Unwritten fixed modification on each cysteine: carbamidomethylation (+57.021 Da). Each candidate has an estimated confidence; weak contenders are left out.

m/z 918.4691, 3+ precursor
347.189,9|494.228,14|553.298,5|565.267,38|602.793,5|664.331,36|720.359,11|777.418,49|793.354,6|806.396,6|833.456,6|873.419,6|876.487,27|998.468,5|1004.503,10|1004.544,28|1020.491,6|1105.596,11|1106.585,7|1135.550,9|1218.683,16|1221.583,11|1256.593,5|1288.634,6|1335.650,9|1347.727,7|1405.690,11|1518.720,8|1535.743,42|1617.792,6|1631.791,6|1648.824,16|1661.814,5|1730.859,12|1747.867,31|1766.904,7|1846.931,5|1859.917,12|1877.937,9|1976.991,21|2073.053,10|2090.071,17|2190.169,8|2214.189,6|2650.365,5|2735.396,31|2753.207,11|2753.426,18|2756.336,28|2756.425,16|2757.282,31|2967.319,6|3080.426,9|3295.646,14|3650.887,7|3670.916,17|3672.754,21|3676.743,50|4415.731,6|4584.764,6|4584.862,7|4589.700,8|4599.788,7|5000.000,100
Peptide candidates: {"LFDKESNGLMSLAELTQVLVAM[Oxidation]AEK": "90%"}
Modifications: oxidation on M22
Elemental formula: C120H201N29O40S2
Theoretical neutral mass: 2752.4027 Da
Precursor mass error: -6.3 ppm
Bonds covered: 14 of 24
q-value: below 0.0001
Neutral mass: 2752.385 Da
Interpreted peaks: {"347.189": "y3", "494.228": "y4", "553.298": "y10^2", "565.267": "y5", "602.793": "b11-18^2", "664.331": "y6", "720.359": "b6", "777.418": "y7", "873.419": "b8-18", "876.487": "y8", "1004.503": "b9", "1004.544": "y9", "1105.596": "y10", "1135.550": "b10", "1218.683": "y11", "1335.650": "b12", "1347.727": "y12", "1518.720": "b14-17", "1535.743": "b14", "1631.791": "b15-17", "1648.824": "b15", "1859.917": "b17-18", "1877.937": "b17", "1976.991": "b18", "2073.053": "b19-17", "2090.071": "b19", "2753.426": "prec"}

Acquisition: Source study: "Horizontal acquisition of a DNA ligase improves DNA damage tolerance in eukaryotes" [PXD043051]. Taxonomy: Adineta vaga. Conditions of this sample: material: whole animal soluble protein extract. Peptides were produced with trypsin as the protease. Instrument of acquisition: timsTOF Pro.